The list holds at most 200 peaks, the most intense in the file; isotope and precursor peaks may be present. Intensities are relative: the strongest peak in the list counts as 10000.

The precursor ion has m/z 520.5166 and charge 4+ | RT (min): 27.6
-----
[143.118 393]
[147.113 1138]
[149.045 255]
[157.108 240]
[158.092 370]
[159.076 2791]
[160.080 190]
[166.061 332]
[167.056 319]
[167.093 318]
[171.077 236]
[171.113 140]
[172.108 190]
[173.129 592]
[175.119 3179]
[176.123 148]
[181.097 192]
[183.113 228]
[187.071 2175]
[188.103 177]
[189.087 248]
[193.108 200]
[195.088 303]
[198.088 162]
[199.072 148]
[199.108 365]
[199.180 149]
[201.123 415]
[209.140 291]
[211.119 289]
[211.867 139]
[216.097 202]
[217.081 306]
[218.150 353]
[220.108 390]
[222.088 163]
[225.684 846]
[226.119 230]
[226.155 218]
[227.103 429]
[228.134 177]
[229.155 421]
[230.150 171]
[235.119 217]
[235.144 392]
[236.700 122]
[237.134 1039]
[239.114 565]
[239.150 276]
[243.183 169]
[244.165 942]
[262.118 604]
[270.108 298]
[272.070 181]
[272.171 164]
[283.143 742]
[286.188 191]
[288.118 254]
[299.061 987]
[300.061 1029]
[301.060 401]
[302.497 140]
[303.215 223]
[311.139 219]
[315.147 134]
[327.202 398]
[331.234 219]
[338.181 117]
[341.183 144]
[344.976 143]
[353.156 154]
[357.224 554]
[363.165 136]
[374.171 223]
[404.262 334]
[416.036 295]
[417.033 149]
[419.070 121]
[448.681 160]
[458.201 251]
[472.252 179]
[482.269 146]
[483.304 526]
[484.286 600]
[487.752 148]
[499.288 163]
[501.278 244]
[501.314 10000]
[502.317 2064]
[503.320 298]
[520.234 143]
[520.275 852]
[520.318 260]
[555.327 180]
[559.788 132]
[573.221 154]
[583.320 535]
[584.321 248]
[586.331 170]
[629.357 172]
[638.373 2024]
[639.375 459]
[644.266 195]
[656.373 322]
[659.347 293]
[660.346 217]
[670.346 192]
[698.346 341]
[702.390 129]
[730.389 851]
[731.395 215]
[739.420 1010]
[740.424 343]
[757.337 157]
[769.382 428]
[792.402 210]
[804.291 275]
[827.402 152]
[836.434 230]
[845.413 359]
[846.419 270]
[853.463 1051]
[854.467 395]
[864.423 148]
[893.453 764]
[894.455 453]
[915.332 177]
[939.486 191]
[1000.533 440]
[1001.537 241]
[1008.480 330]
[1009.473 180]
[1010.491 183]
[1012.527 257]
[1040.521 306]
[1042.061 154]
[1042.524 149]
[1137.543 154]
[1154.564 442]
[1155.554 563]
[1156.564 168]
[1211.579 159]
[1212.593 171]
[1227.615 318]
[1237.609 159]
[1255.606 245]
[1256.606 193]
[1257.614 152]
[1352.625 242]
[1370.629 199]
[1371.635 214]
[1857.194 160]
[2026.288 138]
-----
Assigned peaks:
mz,ion
157.11,y1-H2O
158.09,y1-NH3
159.08,a2
160.08,a2+i
171.11,int PT-CO
173.13,int TV-CO
175.12,y1
176.12,y1+i
181.10,int PT-H2O
183.11,int TV-H2O
187.07,b2
188.10,int NT-CO
189.09,int DT-CO
198.09,int NT-H2O
199.07,int DT-H2O
199.11,int PT
201.12,int TV
211.12,int TH-CO
216.10,int NT
217.08,int DT
227.10,int PE
230.15,int TK
235.12,int HP
239.11,int TH
262.12,int FN
270.11,b3-H2O
283.14,int FY-CO
286.19,y2-NH3
288.12,b3
303.22,y2
311.14,int FY
327.20,int PTK
353.16,int NTH
357.22,int TVR
363.17,int FNT
374.17,int PEF
404.26,y3
472.25,int DTVR
482.27,int VRPE
483.30,y4-H2O
484.29,y4-NH3
501.31,y4
502.32,y4+i
503.32,y4+2i
638.37,y5
639.38,y5+i
739.42,y6
740.42,y6+i
769.38,b7
836.43,y7-NH3
853.46,y7
854.47,y7+i
1000.53,y8
1001.54,y8+i
ID: ADTVRPEFYFNTHPTKR
Confidence: very high, 99%
Modifications: none; Calculated mass: 2078.0334 Da; Error: +1.9 ppm; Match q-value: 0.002; Protein: Collagen alpha-3(VI) chain (COL6A3, P12111); Cleavage: one end was not made by the enzyme; Order not fixed by the main ion series: A1-D2, V4-E7, F8-Y9

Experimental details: Origin (species): Homo sapiens. Sample conditions: material: Achilles tendon biopsy; clinical group: acute Achilles tendon rupture; method: C18 nanoLC, Q Exactive HF, data-dependent HCD. The protein sample was treated with trypsin for digestion. Frag. method: HCD.